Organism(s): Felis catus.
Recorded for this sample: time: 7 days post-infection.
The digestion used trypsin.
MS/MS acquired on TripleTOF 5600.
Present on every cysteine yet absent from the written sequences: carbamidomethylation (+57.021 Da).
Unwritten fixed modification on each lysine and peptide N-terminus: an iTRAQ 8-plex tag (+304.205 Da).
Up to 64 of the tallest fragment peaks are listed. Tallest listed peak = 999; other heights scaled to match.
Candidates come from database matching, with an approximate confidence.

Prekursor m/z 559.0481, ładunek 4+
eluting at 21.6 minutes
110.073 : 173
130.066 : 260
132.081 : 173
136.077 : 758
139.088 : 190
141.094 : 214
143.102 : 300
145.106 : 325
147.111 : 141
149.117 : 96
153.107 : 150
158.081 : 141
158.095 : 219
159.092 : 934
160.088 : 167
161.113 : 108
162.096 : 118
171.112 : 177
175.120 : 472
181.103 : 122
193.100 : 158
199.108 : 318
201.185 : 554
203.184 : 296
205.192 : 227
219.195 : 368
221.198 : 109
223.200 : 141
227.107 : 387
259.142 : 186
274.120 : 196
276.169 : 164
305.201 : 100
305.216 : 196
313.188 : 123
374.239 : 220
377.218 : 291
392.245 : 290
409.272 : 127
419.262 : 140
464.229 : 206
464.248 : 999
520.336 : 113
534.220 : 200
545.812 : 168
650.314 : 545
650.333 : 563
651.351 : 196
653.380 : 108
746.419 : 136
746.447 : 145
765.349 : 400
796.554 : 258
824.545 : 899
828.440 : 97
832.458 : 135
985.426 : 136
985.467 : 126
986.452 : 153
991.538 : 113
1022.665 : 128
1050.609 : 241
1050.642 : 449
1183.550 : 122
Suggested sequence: SKPEPTGYDWSTTR 0.99
Modified residues: only the fixed ones | Precursor error: -0.1 ppm | Intensity explained: 51% | Backbone bonds with an ion: 11 of 13 | Precursor neutral mass: 2232.163 Da | Order not fixed by the main ion series: P3-E4, P5-T6
Interpreted peaks:
110.073 : 173 (n/a)
130.066 : 260 (n/a)
132.081 : 173 (n/a)
136.077 : 758 (immonium Y)
139.088 : 190 (n/a)
141.094 : 214 (n/a)
143.102 : 300 (n/a)
145.106 : 325 (n/a)
147.111 : 141 (n/a)
149.117 : 96 (n/a)
153.107 : 150 (n/a)
158.081 : 141 (n/a)
158.095 : 219 (y_1-NH3)
159.092 : 934 (immonium W)
160.088 : 167 (n/a)
161.113 : 108 (n/a)
162.096 : 118 (n/a)
171.112 : 177 (internal-PT-CO)
175.120 : 472 (y_1)
181.103 : 122 (n/a)
193.100 : 158 (n/a)
199.108 : 318 (internal-PT)
201.185 : 554 (n/a)
203.184 : 296 (n/a)
205.192 : 227 (n/a)
219.195 : 368 (n/a)
221.198 : 109 (n/a)
223.200 : 141 (n/a)
227.107 : 387 (n/a)
259.142 : 186 (y_2-NH3)
274.120 : 196 (internal-WS)
276.169 : 164 (y_2)
305.201 : 100 (n/a)
305.216 : 196 (intact tag)
313.188 : 123 (n/a)
374.239 : 220 (n/a)
377.218 : 291 (y_3)
392.245 : 290 (b_1)
409.272 : 127 (n/a)
419.262 : 140 (n/a)
464.229 : 206 (n/a)
464.248 : 999 (y_4)
520.336 : 113 (n/a)
534.220 : 200 (internal-PTGYD)
545.812 : 168 (n/a)
650.314 : 545 (n/a)
650.333 : 563 (y_5)
651.351 : 196 (n/a)
653.380 : 108 (b_7^2)
746.419 : 136 (n/a)
746.447 : 145 (n/a)
765.349 : 400 (y_6)
796.554 : 258 (a_2)
824.545 : 899 (b_2)
828.440 : 97 (n/a)
832.458 : 135 (n/a)
985.426 : 136 (y_8)
985.467 : 126 (n/a)
986.452 : 153 (n/a)
991.538 : 113 (n/a)
1022.665 : 128 (n/a)
1050.609 : 241 (n/a)
1050.642 : 449 (b_4)
1183.550 : 122 (y_10)